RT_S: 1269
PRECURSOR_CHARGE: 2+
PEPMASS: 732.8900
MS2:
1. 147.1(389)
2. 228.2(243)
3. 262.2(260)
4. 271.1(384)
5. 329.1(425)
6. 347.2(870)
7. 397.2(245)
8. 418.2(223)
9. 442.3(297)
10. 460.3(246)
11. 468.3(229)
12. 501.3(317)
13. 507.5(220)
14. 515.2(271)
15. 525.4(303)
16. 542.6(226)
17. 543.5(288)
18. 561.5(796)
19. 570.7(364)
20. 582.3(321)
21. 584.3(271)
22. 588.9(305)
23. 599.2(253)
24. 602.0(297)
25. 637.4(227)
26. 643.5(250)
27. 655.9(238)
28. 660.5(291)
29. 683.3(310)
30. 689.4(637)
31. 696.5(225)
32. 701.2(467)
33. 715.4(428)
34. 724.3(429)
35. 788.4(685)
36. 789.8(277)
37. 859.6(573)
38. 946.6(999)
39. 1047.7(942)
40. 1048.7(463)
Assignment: VGNM[Oxidation]TSAVQTITVK (0.99)
Mods: oxidation on M4
Molecular formula: C61H109N17O22S
Intensity explained: 54%
Bond coverage: 11 of 13
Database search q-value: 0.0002
Protein match: Type 3a cellulose-binding domain protein (Ccel_1491, B8I218)
Observed mass: 1463.765 Da
Order not shown by the fragments: G2-N3, T12-V13
Ions assigned:
- y_1, 147.1
- y_2-H2O, 228.2
- b_3, 271.1
- y_3, 347.2
- b_4, 418.2
- y_4-H2O, 442.3
- y_4, 460.3
- b_5-H2O, 501.3
- y_5, 561.5
- y_13 2+, 683.3
- y_6, 689.4
- y_7, 788.4
- y_8, 859.6
- y_9, 946.6
- y_10, 1047.7
- y_10 isotope, 1048.7

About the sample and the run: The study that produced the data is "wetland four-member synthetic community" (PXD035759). Experimental condition: organism: Ruminiclostridium cellulolyticum + Desulfovibrio vulgaris + Methanospirillum hungatei + Methanosaeta concilii; strain: H10 + Hildenborough + JF-1 + GP6; material: cells (quad-culture cell pellet); medium: modified VM medium with 10 g/L cellulose. Protease: trypsin. Instrument: LTQ Orbitrap Elite, HCD. Fragment m/z values are accurate only to about 0.5.